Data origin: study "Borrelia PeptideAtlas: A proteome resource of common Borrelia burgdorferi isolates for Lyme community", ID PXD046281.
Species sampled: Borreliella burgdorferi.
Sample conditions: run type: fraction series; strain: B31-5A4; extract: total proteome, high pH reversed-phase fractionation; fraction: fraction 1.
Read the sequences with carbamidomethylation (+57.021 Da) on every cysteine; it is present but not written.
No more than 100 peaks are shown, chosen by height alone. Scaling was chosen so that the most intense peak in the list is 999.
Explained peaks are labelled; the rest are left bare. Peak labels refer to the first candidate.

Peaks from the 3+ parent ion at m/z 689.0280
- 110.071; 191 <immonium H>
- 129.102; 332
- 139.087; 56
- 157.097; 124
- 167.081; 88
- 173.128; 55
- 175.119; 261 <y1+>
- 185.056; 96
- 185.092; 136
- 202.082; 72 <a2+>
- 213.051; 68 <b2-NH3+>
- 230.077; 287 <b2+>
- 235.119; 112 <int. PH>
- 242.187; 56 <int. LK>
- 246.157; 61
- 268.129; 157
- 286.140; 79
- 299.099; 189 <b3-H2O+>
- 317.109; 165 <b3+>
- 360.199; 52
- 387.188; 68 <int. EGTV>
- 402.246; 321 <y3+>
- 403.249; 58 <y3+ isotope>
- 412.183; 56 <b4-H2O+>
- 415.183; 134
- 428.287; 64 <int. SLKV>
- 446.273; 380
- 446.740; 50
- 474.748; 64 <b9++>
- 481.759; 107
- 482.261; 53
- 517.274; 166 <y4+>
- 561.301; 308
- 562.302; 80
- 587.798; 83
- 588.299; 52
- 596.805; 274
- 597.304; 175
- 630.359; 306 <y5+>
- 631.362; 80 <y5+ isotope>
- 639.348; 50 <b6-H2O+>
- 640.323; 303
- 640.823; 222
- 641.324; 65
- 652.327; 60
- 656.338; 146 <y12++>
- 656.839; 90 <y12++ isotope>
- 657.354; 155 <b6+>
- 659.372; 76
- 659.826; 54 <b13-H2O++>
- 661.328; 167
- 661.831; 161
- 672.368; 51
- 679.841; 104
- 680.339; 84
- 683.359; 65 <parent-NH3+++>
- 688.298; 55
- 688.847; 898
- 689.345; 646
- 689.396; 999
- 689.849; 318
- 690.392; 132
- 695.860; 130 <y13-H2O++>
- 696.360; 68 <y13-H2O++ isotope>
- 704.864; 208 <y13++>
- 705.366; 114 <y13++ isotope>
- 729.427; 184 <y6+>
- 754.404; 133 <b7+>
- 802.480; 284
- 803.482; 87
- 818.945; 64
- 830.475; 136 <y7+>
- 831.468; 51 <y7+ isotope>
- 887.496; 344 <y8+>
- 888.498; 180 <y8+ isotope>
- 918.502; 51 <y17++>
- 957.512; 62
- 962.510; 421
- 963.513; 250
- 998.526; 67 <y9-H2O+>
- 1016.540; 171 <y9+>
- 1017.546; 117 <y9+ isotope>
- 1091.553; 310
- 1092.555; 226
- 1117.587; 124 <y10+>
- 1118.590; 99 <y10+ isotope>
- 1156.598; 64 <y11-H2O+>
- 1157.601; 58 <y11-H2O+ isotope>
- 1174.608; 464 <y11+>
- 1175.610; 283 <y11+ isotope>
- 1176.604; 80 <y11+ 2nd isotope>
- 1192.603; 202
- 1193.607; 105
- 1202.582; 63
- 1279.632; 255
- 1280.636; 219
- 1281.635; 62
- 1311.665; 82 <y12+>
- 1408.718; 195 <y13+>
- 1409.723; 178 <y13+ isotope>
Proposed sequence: NN(+0.98)SLKVPHGTEGTVIDVQR
Probability correct: 70%
Lower-ranked matches: N(+0.98)NSLKVPHGTEGTVIDVQR [30%]
The fragments leave the site open.
Precursor neutral mass: 2064.062 Da